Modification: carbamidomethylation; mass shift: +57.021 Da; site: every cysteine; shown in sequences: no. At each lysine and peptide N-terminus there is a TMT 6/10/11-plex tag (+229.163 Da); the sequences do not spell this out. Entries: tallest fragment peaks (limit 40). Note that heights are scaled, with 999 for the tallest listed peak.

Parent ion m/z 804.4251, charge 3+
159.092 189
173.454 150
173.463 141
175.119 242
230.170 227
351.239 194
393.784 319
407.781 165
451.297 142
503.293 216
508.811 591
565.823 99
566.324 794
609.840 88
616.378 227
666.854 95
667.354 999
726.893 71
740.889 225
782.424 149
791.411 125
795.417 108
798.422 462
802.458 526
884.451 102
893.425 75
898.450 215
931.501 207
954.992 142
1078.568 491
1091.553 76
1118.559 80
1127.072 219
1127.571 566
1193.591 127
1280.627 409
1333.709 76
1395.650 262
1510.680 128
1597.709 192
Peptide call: KNISDDSDFEWLSQLR
Confidence in the match: 99%
Other possibilities: none found
Error: +0.0 ppm | Intensity explained: 76% | Bond coverage: 12 of 15 | Protein match: Dynein axonemal heavy chain 7 (DNAH7, Q8WXX0) | Organism: Homo sapiens
Matched peaks:
159.092 → imm(W)
175.119 → y1
230.170 → intact tag
351.239 → b2(2+)
407.781 → b3(2+)
451.297 → b4(2+)
503.293 → y4
508.811 → b5(2+)
566.324 → b6(2+)
609.840 → b7(2+)
616.378 → y5
667.354 → b8(2+)
740.889 → b9(2+)
798.422 → precursor-H2O(3+)
802.458 → y6
898.450 → b11(2+)
931.501 → y7
954.992 → b12(2+)
1078.568 → y8
1193.591 → y9
1280.627 → y10
1333.709 → b8
1395.650 → y11
1510.680 → y12
1597.709 → y13

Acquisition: Derived from Homo sapiens. Sample conditions: material: sperm from semen; clinical group: normal. Peptides were produced with trypsin as the protease. The peptide ions were fragmented by HCD; the mass spectrometer was Orbitrap Fusion.